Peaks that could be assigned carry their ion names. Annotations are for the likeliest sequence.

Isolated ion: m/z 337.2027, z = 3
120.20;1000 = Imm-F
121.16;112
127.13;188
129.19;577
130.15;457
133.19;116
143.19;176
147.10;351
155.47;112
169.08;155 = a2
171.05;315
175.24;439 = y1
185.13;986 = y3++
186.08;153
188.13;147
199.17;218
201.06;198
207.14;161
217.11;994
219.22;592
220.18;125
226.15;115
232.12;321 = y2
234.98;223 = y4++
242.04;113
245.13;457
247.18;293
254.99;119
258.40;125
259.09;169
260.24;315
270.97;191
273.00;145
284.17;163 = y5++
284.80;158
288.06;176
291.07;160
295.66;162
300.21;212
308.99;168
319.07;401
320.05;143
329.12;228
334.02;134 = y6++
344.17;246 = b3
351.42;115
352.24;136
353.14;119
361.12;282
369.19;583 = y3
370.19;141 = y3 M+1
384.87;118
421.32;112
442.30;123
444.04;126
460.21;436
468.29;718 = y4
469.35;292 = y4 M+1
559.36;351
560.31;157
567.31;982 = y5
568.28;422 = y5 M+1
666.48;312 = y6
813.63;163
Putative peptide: VPFVVVHGR (secure, 99%)
Chemical formula: C48H76N14O10; Calculated mass: 1008.5869 Da; Explained intensity: 39%; Cleavages seen: 6 of 8; Residues the ladder does not order: V1-F3

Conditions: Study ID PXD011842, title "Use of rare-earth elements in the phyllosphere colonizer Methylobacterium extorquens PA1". The specimen is from Methylorubrum extorquens PA1. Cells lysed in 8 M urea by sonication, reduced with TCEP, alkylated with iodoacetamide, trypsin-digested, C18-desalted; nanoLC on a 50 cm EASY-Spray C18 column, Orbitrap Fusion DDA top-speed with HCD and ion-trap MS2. Sample details: strain: PA1; material: bacterial cells. The digest was prepared with trypsin. MS instrument: Orbitrap Fusion | fragmentation: HCD. Fragments were measured at unit resolution, so match them within 0.5 m/z.